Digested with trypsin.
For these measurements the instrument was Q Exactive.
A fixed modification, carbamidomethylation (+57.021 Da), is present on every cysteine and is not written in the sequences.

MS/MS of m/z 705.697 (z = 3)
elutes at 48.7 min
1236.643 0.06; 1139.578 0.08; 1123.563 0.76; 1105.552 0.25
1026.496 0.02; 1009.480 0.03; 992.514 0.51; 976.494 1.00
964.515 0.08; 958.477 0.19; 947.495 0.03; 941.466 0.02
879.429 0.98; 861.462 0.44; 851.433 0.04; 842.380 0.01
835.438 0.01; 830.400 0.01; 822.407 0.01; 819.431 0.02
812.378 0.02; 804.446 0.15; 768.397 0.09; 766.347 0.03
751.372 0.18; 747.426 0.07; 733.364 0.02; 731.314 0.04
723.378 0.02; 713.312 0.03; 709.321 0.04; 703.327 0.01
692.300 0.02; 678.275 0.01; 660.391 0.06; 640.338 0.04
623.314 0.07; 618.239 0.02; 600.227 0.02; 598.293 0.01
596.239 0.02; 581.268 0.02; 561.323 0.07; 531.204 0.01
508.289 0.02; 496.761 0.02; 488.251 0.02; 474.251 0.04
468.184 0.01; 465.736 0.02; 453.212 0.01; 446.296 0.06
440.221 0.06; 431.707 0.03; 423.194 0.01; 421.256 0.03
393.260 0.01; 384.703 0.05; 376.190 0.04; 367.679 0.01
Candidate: GLLHSDQQLFN(+0.98)GGSVDSIVK, 0.99
Calculated monoisotopic mass: 2114.0644 Da | Matched intensity: 88% | Residues whose order the peaks leave open: G1-H4, S17-K20
Peak assignments: [(367.679, "b7-NH3(2+)"), (376.190, "b7(2+)"), (393.260, "a4"), (421.256, "b4"), (431.707, "b8-NH3(2+)"), (440.221, "b8(2+)"), (446.296, "y4"), (453.212, "internal LHSD"), (468.184, "internal HSDQ"), (488.251, "b9-NH3(2+)"), (496.761, "b9(2+)"), (508.289, "b5"), (561.323, "y5"), (623.314, "b6"), (660.391, "y6"), (723.378, "a7"), (733.364, "b7-H2O"), (747.426, "y7"), (751.372, "b7"), (804.446, "y8"), (851.433, "a8"), (861.462, "y9"), (879.429, "b8"), (958.477, "y10-H2O"), (964.515, "a9"), (976.494, "y10"), (992.514, "b9"), (1105.552, "y11-H2O"), (1123.563, "y11"), (1139.578, "b10"), (1236.643, "y12")]